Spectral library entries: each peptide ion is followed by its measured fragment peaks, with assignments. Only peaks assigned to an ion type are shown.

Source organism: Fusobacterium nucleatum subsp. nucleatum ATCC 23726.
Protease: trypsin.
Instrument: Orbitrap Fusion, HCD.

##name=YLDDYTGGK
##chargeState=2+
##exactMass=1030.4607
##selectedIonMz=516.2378
         m/z    Abundance   annotation
--------------------------------------
     129.102         0.16     y(1)-H2O
     130.086         0.05     y(1)-NH3
     136.076         1.00   immonium Y
     147.113         0.08         y(1)
     186.124         0.03     y(2)-H2O
     201.124         0.02 internal-LD-CO
     204.135         0.07         y(2)
     229.119         0.03  internal-LD
     249.160         0.35         a(2)
     261.156         0.20         y(3)
     265.119         0.02  internal-YT
     277.155         0.02         b(2)
     344.146         0.03 internal-LDD
     362.204         0.18         y(4)
     394.125         0.03 internal-DDY
     495.173         0.02 internal-DDYT
     525.268         0.11         y(5)
     640.295         0.08         y(6)
     737.311         0.02     y(7)-H2O
     755.322         0.28         y(7)
     868.406         0.10         y(8)
How sure: very strong, 99%